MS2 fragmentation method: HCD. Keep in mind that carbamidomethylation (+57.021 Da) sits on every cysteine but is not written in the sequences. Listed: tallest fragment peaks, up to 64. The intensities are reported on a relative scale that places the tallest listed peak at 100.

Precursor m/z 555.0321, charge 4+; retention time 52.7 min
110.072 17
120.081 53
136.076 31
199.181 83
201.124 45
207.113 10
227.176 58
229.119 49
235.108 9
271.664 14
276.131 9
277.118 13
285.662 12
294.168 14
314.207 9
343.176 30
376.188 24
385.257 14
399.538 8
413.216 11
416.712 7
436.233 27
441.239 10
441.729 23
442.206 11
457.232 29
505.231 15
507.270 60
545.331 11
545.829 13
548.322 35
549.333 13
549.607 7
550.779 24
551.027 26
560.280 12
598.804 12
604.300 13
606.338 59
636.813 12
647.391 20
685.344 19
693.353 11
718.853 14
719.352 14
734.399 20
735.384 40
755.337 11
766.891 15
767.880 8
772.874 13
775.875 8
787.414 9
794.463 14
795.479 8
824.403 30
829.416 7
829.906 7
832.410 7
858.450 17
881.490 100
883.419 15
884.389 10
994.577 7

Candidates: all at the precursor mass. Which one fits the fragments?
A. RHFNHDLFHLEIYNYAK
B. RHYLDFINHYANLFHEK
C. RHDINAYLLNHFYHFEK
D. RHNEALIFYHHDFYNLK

Answer: B
Totals of matched b and y ions: 3 for A, 21 for B, 3 for C and 1 for D.

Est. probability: 0.99
Peak identities:
mz,ion
413.216,y3
207.113,y3^2+
560.280,y4
787.414,y6
858.450,y7
636.813,y10^2+
693.353,y11^2+
766.891,y12^2+
824.403,y13^2+
294.168,b2
457.232,b3
229.119,b3^2+
285.662,b4^2+
685.344,b5
343.176,b5^2+
832.410,b6
416.712,b6^2+
598.804,b9^2+
399.538,b9^3+
772.874,b12^2+
829.416,b13^2+
550.779,p-17^4+
376.188,int. LDF
110.072,imm(H)
120.081,imm(F)
136.076,imm(Y)
551.027,p-17^4+ isotope